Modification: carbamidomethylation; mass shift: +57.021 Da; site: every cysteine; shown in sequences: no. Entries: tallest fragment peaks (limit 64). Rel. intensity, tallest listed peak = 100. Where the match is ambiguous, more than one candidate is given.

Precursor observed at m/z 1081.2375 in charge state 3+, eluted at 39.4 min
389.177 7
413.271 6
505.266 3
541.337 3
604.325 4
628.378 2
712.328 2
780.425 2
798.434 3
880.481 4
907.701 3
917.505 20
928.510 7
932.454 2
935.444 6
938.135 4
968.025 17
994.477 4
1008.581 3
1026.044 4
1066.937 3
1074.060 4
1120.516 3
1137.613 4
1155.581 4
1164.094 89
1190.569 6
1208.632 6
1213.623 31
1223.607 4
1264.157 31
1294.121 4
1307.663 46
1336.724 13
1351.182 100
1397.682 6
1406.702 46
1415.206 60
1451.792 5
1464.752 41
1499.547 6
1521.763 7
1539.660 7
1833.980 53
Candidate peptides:
#1 VTIVQSSTVYNDTPATIDKAEKYIVEAASK (0.99)
PTMs: none; Molecular formula: C143H233N35O50; Monoisotopic mass: 3240.6766 Da; Bond coverage: 17 of 29; Order not shown by the fragments: V1-I3, Y10-D12, P14-I17, Y23-I24, E26-K30
Labelled peaks: 413.271 -> b4 | 505.266 -> y5 | 541.337 -> b5 | 604.325 -> y6 | 628.378 -> b6 | 798.434 -> b8-H2O | 880.481 -> y8 | 917.505 -> y17²⁺ | 968.025 -> y18²⁺ | 1008.581 -> y9 | 1074.060 -> y20-NH3²⁺ | 1137.613 -> y10 | 1155.581 -> y21-NH3²⁺ | 1164.094 -> y21²⁺ | 1208.632 -> y11 | 1213.623 -> y22²⁺ | 1264.157 -> y23²⁺ | 1307.663 -> b12 | 1336.724 -> y12 | 1351.182 -> y25²⁺ | 1406.702 -> y26-NH3²⁺ | 1415.206 -> y26²⁺ | 1451.792 -> y13 | 1464.752 -> y27²⁺ | 1833.980 -> y17

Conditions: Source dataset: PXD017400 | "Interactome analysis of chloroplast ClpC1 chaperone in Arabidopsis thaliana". Sample species: Arabidopsis thaliana. Proteolytic enzyme: trypsin. The instrument in this experiment was Q Exactive.